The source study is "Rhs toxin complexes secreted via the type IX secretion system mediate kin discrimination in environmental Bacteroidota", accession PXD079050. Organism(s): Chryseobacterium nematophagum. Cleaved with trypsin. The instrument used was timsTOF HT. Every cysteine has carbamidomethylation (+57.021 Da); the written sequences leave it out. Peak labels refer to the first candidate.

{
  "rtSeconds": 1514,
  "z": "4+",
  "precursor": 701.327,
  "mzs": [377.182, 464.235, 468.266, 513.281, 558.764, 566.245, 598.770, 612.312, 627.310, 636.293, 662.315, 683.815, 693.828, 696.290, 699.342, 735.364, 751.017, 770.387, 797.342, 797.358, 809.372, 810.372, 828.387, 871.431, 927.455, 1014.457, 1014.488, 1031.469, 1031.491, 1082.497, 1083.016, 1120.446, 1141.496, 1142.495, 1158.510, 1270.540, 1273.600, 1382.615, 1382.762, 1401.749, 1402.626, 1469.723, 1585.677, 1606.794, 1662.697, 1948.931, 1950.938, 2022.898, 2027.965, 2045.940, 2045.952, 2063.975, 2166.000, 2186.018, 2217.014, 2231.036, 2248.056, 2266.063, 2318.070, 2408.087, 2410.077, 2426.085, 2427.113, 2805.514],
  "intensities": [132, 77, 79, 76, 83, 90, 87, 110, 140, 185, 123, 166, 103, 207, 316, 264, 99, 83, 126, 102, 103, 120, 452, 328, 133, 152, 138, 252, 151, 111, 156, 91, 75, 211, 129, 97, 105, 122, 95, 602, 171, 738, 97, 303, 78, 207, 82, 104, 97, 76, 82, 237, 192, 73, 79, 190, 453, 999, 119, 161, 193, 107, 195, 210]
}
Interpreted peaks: 468.266 (y4); 612.312 (y6 +GS); 699.342 (y7 +S); 828.387 (y8 +E); 927.455 (y9 +V); 464.235 (y9++); 1014.488 (y10 +S); 1273.600 (y13 +GTT); 1469.723 (y15 +PV); 735.364 (y15++); 1606.794 (y16 +H); 1948.931 (y19 +ENV); 2063.975 (y20 +D); 1083.016 (y21++ +T); 2266.063 (y22 +T); 2426.085 (y23 +C); 809.372 (y23+++); 377.182 (b3 +NVY); 810.372 (y8-H2O); 2045.952 (y20-H2O); 2248.056 (y22-H2O); 2408.087 (y23-H2O)
Interpretation: NVYCTTDENVHPVGTTSVESGSHSPK
Estimated confidence: 0.99
Molecular formula: C116H180N34O45S; Theoretical neutral mass: 2801.2563 Da; Share of listed intensity explained: 48%; Backbone bonds with an ion: 14 of 25; Organism: Chryseobacterium nematophagum